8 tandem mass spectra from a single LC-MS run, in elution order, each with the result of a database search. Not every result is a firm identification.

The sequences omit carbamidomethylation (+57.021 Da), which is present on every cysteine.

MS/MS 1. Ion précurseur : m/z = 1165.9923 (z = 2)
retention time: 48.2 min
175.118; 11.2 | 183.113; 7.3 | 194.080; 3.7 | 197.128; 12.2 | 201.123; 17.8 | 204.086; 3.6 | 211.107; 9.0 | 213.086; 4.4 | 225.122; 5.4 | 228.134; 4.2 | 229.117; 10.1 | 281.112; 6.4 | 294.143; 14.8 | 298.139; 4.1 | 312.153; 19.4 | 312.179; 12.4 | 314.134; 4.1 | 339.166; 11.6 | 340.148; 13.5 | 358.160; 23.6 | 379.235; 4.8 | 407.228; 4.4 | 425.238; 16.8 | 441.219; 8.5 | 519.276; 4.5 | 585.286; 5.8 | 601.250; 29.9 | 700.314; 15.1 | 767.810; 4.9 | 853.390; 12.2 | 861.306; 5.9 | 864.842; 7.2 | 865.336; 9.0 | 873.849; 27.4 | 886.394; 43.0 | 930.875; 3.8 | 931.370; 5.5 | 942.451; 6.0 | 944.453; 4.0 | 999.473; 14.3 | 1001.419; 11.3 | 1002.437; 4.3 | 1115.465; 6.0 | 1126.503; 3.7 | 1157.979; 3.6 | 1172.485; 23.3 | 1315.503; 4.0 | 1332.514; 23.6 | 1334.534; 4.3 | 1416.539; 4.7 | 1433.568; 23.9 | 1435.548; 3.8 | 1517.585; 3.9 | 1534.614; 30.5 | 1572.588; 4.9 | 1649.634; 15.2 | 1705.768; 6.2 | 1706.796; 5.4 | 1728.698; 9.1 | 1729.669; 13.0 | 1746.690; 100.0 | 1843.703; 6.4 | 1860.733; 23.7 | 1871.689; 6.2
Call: EVT(fo)INPDTTCGNDWVCEHR - very likely, 90%
Mods: formylation on T3 | Chemical formula: C95H143N29O36S2 | Explained intensity: 72% | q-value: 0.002
Peak identities: y1 at 175.12, a2 at 201.12, b2-H2O at 211.11, int. PD at 213.09, int. IN at 228.13, b2 at 229.12, y2 at 312.18, int. PDT at 314.13, b3-H2O at 340.15, b3 at 358.16, y3 at 441.22, b5 at 585.29, y4 at 601.25, y5 at 700.31, y12^2 at 767.81, y14-H2O^2 at 864.84, y14-NH3^2 at 865.34, y14^2 at 873.85, y6 at 886.39, y15^2 at 930.88, y15^2 isotope at 931.37, y7 at 1001.42, y8 at 1115.47, y9 at 1172.49, y10 at 1332.51, y11-NH3 at 1416.54, y11 at 1433.57, y12-NH3 at 1517.59, y12 at 1534.61, y13 at 1649.63, y14-NH3 at 1729.67, y14 at 1746.69, y15-NH3 at 1843.70, y15 at 1860.73

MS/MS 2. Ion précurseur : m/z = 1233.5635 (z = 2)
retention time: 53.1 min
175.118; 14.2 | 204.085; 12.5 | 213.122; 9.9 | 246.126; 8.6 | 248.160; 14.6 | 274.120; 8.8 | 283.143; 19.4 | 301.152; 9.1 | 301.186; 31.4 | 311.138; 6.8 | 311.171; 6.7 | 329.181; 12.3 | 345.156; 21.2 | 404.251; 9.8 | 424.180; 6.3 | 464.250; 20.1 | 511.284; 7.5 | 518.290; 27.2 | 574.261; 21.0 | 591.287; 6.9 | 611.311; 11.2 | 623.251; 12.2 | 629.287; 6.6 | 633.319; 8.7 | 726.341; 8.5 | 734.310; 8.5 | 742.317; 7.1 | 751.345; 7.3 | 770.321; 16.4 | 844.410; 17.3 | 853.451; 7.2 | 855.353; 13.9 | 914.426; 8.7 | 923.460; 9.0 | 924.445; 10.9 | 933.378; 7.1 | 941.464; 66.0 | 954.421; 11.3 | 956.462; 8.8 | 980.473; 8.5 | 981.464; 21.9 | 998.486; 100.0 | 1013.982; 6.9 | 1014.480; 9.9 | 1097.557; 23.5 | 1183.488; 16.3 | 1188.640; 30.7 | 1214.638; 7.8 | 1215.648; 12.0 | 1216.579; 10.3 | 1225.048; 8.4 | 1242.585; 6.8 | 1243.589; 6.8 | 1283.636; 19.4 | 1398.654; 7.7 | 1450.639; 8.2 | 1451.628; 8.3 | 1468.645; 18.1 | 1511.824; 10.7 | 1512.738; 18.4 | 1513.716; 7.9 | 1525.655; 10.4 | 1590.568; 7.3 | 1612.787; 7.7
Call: YFEN(deam)GKDVNDWVGPPNDNGVTK - near certain, 99%
Mods: deamidation on N4 | Chemical formula: C109H156N28O38 | Explained intensity: 54%
Peak identities: y2 at 248.16, a2 at 283.14, int. N(deam)GK at 301.15, b2 at 311.14, y4 at 404.25, int. PPND at 424.18, y5 at 518.29, y6 at 633.32, y8 at 844.41, b7 at 855.35, y9-H2O at 923.46, y9-NH3 at 924.45, y9 at 941.46, b8 at 954.42, y18^2 at 956.46, y10-H2O at 980.47, y10-NH3 at 981.46, y10 at 998.49, y19^2 at 1013.98, y19^2 isotope at 1014.48, y11 at 1097.56, b10 at 1183.49, precursor-NH3^2 at 1225.05, y12 at 1283.64, y13 at 1398.65, b12-H2O at 1450.64, b12 at 1468.65, b13 at 1525.66

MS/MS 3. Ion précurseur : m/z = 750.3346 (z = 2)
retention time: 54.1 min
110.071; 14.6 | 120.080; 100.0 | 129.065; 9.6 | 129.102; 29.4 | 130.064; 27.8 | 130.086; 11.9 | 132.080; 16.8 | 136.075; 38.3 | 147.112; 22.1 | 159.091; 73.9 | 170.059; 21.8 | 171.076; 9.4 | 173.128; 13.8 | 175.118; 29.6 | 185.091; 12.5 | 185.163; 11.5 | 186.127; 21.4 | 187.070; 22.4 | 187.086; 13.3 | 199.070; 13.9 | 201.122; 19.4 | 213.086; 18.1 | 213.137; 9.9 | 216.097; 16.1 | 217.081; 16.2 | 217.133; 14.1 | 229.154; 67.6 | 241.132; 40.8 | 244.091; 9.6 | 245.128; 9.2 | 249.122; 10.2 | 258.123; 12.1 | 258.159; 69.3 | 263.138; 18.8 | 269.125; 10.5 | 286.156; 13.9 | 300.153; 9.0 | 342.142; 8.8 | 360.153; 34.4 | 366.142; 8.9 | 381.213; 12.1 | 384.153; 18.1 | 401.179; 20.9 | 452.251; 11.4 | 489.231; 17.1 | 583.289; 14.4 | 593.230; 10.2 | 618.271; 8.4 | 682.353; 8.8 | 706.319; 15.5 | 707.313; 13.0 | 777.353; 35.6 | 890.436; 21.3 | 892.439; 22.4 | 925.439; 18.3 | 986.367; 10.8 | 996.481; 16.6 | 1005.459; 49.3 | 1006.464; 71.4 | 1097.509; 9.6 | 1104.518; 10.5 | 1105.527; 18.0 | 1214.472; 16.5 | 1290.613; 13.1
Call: ADTDTADQVMASFK - near certain, 98%
Mods: none | Chemical formula: C62H98N16O25S | Explained intensity: 21% | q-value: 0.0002
Peak identities: imm(F) at 120.08, y1-H2O at 129.10, y1-NH3 at 130.09, y1 at 147.11, b2 at 187.07, y3 at 381.21, y4 at 452.25, y5 at 583.29, y6 at 682.35, y13-NH3^2 at 706.32, y8 at 925.44, y9 at 996.48, y10 at 1097.51

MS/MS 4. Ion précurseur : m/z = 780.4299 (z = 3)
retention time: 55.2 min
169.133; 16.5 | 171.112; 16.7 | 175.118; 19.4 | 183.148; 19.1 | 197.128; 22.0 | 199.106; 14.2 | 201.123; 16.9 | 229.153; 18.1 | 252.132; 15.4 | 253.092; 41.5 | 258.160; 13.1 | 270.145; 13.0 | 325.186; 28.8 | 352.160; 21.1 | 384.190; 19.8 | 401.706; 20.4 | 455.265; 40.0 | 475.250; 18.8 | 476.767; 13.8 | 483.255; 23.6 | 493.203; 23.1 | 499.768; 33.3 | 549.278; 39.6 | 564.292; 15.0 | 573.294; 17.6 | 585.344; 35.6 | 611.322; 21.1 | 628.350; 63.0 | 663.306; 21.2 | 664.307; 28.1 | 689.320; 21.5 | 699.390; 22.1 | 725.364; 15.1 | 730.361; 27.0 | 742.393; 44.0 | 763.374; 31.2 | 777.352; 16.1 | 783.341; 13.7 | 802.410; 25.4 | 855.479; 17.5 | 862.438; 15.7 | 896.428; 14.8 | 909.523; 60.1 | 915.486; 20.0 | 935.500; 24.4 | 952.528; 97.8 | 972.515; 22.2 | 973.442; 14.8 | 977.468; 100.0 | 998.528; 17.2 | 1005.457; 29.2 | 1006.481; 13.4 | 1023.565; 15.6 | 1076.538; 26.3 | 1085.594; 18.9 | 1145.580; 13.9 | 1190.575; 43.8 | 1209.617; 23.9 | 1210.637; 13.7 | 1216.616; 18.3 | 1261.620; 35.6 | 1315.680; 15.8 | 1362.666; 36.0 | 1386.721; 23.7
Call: VAPDEHPILLTEAPLNPKIN(deam)R at M+1 - long shot, 20% / VAPDEHPILLTEAPLN(deam)PKINR at M+1 - long shot, 10% / none of these - likely, 70%
Peak identities (top candidate): b2 at 171.11, y1 at 175.12, b14^2 at 742.39, b9 at 972.52, b10 at 1085.59, b12 at 1315.68, b13 at 1386.72

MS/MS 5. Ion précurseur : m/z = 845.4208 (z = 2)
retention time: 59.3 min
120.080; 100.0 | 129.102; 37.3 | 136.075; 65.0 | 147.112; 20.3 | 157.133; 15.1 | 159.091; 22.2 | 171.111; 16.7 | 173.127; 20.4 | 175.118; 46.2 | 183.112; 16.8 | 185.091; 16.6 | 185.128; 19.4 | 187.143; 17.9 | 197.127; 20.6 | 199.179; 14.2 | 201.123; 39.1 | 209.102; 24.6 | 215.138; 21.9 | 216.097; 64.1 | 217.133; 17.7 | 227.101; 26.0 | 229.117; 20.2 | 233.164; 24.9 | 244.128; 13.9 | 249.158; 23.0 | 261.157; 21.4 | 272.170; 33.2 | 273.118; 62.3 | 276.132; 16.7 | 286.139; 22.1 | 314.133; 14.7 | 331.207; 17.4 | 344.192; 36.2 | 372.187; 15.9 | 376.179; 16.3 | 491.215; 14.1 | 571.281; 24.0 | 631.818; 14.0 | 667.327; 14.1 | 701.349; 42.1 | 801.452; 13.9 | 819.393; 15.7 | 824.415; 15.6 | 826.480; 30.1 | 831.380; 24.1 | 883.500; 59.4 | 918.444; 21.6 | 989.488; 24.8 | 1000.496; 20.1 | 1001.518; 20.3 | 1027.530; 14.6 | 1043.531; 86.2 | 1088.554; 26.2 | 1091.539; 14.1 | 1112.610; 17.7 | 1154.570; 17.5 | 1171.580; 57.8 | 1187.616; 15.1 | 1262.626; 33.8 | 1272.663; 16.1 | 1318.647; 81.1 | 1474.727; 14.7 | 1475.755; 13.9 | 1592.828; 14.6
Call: SQGVFQCGPAS(fo)VIGVR - very likely, 85% / none of these - long shot, 15%
Mods: formylation on S11 | Chemical formula: C72H116N22O23S | Explained intensity: 40% | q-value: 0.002
Peak identities: imm(F) at 120.08, y1 at 175.12, b2 at 216.10, b3 at 273.12, int. AS(fo)V at 286.14, y3 at 331.21, a4 at 344.19, b4 at 372.19, y8 at 826.48, y9 at 883.50, y10 at 1043.53, y11-NH3 at 1154.57, y11 at 1171.58, y12 at 1318.65, y14 at 1474.73

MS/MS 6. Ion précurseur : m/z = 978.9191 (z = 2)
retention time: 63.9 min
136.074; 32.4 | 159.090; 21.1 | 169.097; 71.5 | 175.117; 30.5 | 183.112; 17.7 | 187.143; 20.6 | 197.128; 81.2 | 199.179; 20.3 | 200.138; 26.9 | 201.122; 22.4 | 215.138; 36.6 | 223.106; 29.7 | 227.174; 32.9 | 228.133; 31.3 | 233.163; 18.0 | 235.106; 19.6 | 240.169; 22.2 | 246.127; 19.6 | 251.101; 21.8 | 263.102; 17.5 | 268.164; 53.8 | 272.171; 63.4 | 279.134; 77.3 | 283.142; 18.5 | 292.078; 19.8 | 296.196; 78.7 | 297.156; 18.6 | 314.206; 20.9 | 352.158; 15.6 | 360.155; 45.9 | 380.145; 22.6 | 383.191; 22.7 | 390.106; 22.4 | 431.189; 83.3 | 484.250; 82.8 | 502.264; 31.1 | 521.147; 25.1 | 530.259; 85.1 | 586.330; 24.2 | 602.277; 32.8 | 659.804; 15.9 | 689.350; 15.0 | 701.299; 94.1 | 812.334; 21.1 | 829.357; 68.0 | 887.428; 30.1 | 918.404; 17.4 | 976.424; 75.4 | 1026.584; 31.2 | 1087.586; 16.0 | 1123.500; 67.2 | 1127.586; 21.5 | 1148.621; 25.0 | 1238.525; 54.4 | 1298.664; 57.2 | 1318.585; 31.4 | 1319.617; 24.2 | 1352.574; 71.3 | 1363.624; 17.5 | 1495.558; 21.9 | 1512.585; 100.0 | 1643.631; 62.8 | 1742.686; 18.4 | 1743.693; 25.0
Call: ITVMCNDFFQGCPDRP - near certain, 99%
Mods: only the fixed ones | Chemical formula: C83H125N23O26S3 | Explained intensity: 50% | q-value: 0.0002
Peak identities: int. TV-H2O at 183.11, a2 at 187.14, b2-H2O at 197.13, int. TV at 201.12, b2 at 215.14, int. DF-CO at 235.11, int. DF at 263.10, y2 at 272.17, int. MC at 292.08, b3-H2O at 296.20, b3 at 314.21, int. CND at 390.11, y4 at 484.25, int. MCND at 521.15, y6 at 701.30, y7-NH3 at 812.33, y7 at 829.36, y8 at 976.42, y9 at 1123.50, y10 at 1238.53, y11 at 1352.57, y12-NH3 at 1495.56, y12 at 1512.59, y13 at 1643.63, y14 at 1742.69, y14 isotope at 1743.69

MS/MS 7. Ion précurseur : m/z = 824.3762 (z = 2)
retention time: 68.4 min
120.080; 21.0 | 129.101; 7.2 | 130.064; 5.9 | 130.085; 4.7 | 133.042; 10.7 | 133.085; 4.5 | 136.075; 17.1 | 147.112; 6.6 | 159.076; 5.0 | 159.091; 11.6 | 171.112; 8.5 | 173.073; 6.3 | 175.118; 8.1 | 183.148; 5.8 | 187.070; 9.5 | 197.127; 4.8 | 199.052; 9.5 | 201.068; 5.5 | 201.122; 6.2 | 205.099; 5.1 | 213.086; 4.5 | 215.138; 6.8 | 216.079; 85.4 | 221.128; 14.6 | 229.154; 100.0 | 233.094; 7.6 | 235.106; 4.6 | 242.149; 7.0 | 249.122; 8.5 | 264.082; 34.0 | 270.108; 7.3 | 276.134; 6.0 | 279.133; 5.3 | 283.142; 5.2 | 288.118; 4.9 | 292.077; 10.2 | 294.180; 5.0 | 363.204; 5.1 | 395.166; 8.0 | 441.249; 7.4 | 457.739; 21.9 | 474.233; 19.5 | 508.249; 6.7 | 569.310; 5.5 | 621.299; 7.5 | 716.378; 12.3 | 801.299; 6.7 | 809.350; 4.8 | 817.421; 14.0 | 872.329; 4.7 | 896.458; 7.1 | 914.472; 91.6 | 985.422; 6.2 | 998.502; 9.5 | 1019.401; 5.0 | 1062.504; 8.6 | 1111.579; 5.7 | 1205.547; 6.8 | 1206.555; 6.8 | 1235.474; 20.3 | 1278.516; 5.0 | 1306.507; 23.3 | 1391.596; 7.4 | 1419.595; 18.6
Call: GETFSCMVGHEALPL - likely, 65% / none of these - long shot, 35%
Peak identities: imm(F) at 120.08, imm(C(cam)) at 133.04, a2 at 159.08, b2 at 187.07, y2 at 229.15, b3-H2O at 270.11, b3 at 288.12, int. GHEA at 395.17, b11 at 1235.47, a12 at 1278.52, b12 at 1306.51, a13 at 1391.60, b13 at 1419.60

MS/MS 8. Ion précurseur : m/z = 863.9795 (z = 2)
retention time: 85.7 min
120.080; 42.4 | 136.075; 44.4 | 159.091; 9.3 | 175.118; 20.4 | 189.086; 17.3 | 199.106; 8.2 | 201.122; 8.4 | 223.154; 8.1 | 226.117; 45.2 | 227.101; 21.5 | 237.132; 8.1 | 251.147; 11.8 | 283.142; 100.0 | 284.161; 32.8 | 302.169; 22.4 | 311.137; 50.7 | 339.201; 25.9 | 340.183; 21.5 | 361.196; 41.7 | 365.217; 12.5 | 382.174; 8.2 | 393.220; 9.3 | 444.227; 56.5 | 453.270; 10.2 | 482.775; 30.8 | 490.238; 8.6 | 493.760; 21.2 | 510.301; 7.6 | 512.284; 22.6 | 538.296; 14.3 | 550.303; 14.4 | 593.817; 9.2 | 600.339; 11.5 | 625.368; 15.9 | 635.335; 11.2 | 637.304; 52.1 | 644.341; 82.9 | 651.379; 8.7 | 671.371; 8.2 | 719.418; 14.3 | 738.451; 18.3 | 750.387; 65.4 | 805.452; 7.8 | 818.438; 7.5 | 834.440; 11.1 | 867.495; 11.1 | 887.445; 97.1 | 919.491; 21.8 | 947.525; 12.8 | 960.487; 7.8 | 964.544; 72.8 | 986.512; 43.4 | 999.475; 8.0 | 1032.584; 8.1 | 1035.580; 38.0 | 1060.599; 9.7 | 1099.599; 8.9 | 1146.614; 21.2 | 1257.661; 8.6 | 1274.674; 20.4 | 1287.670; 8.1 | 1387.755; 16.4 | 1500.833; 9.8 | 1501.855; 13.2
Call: PQ(deam)LLQNINGIIEAFR - very likely, 95%
Mods: deamidation on Q2 | Chemical formula: C78H127N21O23 | Explained intensity: 17% | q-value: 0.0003
Peak identities: imm(F) at 120.08, y1 at 175.12, a2 at 199.11, b2 at 227.10, b3 at 340.18, y3 at 393.22, b4 at 453.27, y5 at 635.34, y7 at 805.45, y8 at 919.49, y9 at 1032.58, y10 at 1146.61, y11-NH3 at 1257.66, y11 at 1274.67, y12 at 1387.76, y13 at 1500.83

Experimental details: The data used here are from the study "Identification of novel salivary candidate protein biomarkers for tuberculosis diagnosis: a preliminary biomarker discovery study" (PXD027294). The biological source of the sample is Homo sapiens. Salivary proteins methanol/chloroform precipitated, FASP trypsin digestion, C18 desalting; nanoLC C18 (60 min 6-40% acetonitrile gradient) on Q Exactive Orbitrap, top-10 data-dependent acquisition, positive mode. The sample: material: saliva. Protein cleavage by trypsin. Instrument and fragmentation method: Q Exactive, HCD.